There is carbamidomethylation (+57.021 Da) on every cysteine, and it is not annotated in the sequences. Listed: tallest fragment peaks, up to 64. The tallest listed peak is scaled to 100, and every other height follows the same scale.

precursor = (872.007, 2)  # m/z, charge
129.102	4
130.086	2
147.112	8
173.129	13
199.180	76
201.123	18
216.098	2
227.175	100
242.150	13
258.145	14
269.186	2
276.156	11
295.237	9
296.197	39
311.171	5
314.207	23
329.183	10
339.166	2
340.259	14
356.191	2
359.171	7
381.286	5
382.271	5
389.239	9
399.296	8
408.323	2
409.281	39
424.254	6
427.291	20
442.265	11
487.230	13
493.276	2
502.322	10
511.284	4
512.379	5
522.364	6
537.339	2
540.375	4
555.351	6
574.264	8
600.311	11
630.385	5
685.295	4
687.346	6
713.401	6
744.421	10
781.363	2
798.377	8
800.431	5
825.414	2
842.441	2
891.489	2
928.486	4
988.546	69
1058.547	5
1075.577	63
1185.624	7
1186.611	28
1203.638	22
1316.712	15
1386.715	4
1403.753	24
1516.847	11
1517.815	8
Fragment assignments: 147.112 (y1); 276.156 (y2); 389.239 (y3); 502.322 (y4); 630.385 (y5); 744.421 (y6); 891.489 (y7); 988.546 (y8); 1075.577 (y9); 1203.638 (y10); 1316.712 (y11); 1403.753 (y12); 1516.847 (y13); 227.175 (b2); 340.259 (b3); 427.291 (b4); 540.375 (b5); 129.102 (y1-H2O); 130.086 (y1-NH3); 258.145 (y2-H2O); 1058.547 (y9-NH3); 1185.624 (y10-H2O); 1186.611 (y10-NH3); 1386.715 (y12-NH3); 409.281 (b4-H2O); 522.364 (b5-H2O); 199.180 (a2); 399.296 (a4); 512.379 (a5); 173.129 (internal-LS-CO); 201.123 (internal-LS); 216.098 (internal-QS); 242.150 (internal-LQ); 296.197 (internal-LLS-H2O); 311.171 (internal-SLQ-H2O); 314.207 (internal-LLS); 329.183 (internal-SLQ); 356.191 (internal-NQL); 359.171 (internal-PFN); 442.265 (internal-LSLQ); 487.230 (internal-PFNQ); 600.311 (internal-PFNQL); 713.401 (internal-PFNQLI)
Best candidate: ILLSLQSPFNQLIEK
Match confidence: secure
Alternative assignments: -
Elemental formula: C81H135N19O23
Calculated mass: 1741.9978 Da
Backbone bonds with an ion: 13 of 14
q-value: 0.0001
Taxon: Helicobacter pylori
Order taken from the database: none

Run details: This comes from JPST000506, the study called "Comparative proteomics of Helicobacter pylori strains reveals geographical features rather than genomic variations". Recorded for this sample: organism: Helicobacter pylori. Proteins were proteolysed with trypsin.